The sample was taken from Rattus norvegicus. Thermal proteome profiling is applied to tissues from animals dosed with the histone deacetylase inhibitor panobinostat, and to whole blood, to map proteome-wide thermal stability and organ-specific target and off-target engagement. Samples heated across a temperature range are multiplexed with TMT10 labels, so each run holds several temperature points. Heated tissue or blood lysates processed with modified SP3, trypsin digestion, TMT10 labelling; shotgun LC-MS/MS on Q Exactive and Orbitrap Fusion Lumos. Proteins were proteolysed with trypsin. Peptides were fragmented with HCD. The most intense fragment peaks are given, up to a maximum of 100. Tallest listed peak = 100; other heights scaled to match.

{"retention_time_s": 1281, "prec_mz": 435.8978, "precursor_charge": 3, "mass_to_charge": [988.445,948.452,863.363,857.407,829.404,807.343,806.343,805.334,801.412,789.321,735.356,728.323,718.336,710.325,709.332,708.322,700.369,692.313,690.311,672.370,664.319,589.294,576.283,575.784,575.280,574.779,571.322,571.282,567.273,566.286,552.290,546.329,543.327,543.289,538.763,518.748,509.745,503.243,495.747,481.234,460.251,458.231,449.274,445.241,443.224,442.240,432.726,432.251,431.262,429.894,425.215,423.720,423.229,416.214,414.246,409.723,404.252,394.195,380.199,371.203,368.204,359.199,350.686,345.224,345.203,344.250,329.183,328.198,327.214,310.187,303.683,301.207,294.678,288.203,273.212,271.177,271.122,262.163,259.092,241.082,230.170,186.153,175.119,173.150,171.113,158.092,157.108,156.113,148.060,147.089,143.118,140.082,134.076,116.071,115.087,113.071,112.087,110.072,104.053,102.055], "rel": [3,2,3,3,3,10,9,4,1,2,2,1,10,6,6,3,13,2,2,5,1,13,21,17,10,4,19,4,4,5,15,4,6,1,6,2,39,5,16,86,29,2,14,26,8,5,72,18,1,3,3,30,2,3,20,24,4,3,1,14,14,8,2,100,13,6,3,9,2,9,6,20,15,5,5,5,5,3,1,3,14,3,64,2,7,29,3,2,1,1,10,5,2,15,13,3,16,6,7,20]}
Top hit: [TMT6plex]-AMREEN[Deamidated]GLR
Estimated probability: 99%
Competing matches: none in contention
Modified residues: a TMT 6/10/11-plex tag on the N-terminus and deamidation on N6
Elemental formula: C50[13C]4H93N16[15N]O18S
Calculated monoisotopic mass: 1304.6710 Da
Error: +0.5 ppm
Cleavages seen: 8 of 8
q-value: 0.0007
From protein: Glutamine synthetase (Glul, P09606)
Observed mass: 1304.672 Da
Order taken from the database: none
Interpreted peaks:
  102.055 immonium E
  104.053 immonium M
  112.087 immonium R-NH3
  143.118 GL-CO internal
  157.108 y1-H2O
  158.092 y1-NH3
  171.113 GL internal
  175.119 y1
  230.170 tag ion
  241.082 EE-H2O internal
  259.092 EE internal
  271.177 y2-NH3
  273.212 a1
  288.203 y2
  294.678 b3^2
  301.207 b1
  327.214 y3-H2O
  328.198 y3-NH3
  345.224 y3
  350.686 b4-NH3^2
  359.199 b4^2
  404.252 a2
  423.720 b5^2
  429.894 precursor-H2O^3
  432.251 b2
  442.240 y4-H2O
  443.224 y4-NH3
  460.251 y4
  481.234 b6^2
  503.243 y8^2
  509.745 b7^2
  566.286 b8^2
  571.282 y5-H2O
  571.322 b3-NH3
  589.294 y5
  700.369 b4-NH3
  718.336 y6
  829.404 b5-NH3
  857.407 y7-NH3
  988.445 y8-NH3